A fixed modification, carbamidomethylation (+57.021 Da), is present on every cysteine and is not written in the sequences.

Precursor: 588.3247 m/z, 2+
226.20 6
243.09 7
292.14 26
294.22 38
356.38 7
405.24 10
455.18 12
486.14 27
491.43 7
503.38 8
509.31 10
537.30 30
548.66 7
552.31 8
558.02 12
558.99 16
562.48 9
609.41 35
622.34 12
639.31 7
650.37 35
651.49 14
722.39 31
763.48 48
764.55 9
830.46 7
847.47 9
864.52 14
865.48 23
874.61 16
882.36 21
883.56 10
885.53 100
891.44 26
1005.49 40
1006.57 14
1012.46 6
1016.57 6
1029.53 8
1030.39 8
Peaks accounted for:
y2: 294.22
y3-H2O: 405.24
y8²⁺: 503.38
b4-NH3: 509.31
y4: 537.30
b5-NH3: 622.34
b5: 639.31
y5: 650.37
y5 M+1: 651.49
y6: 763.48
y6 M+1: 764.55
b7-H2O: 864.52
b7-NH3: 865.48
b7: 882.36
b7 M+1: 883.56
y7: 891.44
y8: 1005.49
y8 M+1: 1006.57
b8-NH3: 1012.46
b8: 1029.53
Candidate sequences:
- [Acetyl]-KNQLINEFK, 90%
Modified residues: acetylation on the N-terminus; Chemical formula: C53H86N14O16; Monoisotopic mass: 1174.6346 Da; Intensity explained: 52%; Neutral mass: 1174.635 Da

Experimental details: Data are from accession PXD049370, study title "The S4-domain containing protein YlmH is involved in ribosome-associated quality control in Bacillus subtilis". Species sampled: Bacillus subtilis subsp. subtilis str. 168. The sample: strain: 168; material: cells; medium: LB; extract: anti-FLAG affinity pull-down, in-gel tryptic digest. The digest was prepared with trypsin. Instrument = Q Exactive Plus. Fragments were measured at unit resolution, so match them within 0.5 m/z.